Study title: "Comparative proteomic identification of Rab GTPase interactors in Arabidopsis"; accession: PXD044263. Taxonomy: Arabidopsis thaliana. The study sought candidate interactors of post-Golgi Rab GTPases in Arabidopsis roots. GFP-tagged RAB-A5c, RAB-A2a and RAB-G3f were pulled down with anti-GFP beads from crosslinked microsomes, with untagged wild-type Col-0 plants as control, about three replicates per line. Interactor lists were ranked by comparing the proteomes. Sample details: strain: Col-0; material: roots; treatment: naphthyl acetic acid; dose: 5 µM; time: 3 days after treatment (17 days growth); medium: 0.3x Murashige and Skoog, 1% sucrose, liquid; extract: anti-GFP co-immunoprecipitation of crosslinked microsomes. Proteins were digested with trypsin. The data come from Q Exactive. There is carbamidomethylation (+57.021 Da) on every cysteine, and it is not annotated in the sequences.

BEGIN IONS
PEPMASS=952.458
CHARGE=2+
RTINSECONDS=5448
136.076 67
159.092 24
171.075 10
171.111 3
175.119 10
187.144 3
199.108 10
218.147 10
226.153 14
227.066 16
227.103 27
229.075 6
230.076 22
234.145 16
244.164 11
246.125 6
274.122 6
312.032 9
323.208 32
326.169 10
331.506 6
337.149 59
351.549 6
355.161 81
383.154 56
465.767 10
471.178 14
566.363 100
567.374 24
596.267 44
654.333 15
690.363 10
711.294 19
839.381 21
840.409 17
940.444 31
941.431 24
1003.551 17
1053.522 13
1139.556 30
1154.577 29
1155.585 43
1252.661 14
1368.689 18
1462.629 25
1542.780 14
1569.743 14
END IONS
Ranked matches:
1. DNTSAYLAEVWKEYSK (very likely)
Modifications: none | Cleavages seen: 6 of 15 | Measured neutral mass: 1902.901 Da | Order not shown by the fragments: D1-N2, T3-Y6, A8-V10, K12-Y14, S15-K16
Fragment matches:
136.076 → Imm-Y
159.092 → Imm-W
230.076 → b2
234.145 → y2
471.178 → b5-H2O
654.333 → y5
840.409 → y6
1139.556 → y9
1252.661 → y10